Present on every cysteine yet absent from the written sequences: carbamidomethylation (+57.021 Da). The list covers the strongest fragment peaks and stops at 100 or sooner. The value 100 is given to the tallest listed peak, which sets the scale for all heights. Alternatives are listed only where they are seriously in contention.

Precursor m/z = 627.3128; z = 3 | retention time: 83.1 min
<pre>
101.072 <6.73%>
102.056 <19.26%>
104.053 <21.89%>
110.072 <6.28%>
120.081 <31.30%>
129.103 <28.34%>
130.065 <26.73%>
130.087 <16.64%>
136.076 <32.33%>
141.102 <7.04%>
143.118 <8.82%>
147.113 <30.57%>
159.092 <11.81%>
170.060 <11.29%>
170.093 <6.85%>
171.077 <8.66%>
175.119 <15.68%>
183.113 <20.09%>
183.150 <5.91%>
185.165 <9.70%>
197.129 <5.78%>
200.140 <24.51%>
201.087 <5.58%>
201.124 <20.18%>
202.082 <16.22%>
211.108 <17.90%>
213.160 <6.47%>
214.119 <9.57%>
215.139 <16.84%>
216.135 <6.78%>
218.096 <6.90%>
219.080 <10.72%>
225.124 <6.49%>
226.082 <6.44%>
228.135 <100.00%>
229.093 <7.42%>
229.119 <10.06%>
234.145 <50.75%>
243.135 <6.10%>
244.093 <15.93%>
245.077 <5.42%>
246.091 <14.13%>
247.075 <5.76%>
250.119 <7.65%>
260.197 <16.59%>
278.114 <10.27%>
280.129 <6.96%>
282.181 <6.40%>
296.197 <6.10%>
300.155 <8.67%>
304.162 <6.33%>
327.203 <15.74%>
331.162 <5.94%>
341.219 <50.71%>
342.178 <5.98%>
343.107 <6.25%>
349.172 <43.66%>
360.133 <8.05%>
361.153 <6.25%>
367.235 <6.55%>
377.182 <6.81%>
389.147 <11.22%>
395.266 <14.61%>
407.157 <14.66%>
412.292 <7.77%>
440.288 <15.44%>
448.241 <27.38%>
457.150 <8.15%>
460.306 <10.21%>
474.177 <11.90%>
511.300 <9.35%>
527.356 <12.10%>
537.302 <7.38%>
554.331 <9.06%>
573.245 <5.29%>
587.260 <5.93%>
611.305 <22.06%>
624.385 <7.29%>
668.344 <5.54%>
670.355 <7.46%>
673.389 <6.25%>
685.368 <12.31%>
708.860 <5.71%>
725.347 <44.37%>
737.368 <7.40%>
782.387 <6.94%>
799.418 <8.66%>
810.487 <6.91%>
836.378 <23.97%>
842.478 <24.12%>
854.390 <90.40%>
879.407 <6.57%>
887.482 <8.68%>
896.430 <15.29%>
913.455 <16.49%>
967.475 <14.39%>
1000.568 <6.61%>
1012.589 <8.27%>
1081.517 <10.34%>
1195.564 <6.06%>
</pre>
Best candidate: LNLVNMNNIENYVDSK
Est. probability: 99%
Modified residues: none; Theoretical neutral mass: 1878.9146 Da; Precursor mass error: +1.1 ppm; Matched intensity: 67%; Cleavages seen: 14 of 15; Measured neutral mass: 1878.917 Da
Explained peaks:
102.056: E immonium
104.053: M immonium
129.103: y1-H2O
130.087: y1-NH3
136.076: Y immonium
147.113: y1
185.165: internal LV-CO
200.140: a2
211.108: b2-NH3
213.160: internal LV
214.119: internal VN
215.139: internal IE-CO
216.135: y2-H2O
218.096: internal NM-CO
225.124: internal IE-H2O
226.082: internal EN-H2O
228.135: b2
229.093: internal NN
234.145: y2
243.135: internal IE
244.093: internal EN
246.091: internal NM
250.119: internal NY-CO
278.114: internal NY
327.203: internal NLV
331.162: y3-H2O
341.219: b3
342.178: internal NNI
349.172: y3
360.133: internal NMN
377.182: internal NYV
389.147: internal ENY-H2O
407.157: internal ENY
412.292: a4
440.288: b4
448.241: y4
474.177: internal NMNN
537.302: b5-NH3
554.331: b5
611.305: y5
668.344: b6-NH3
685.368: b6
725.347: y6
782.387: b7-NH3
799.418: b7
836.378: y7-H2O
854.390: y7
896.430: b8-NH3
913.455: b8
967.475: y8
1081.517: y9
1195.564: y10

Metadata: Sample organism: Homo sapiens. Conditions of this sample: material: kidney tissue; method: LC-MS/MS, Q Exactive HF. Proteins were subjected to digestion with trypsin. Note that fragmentation was by HCD.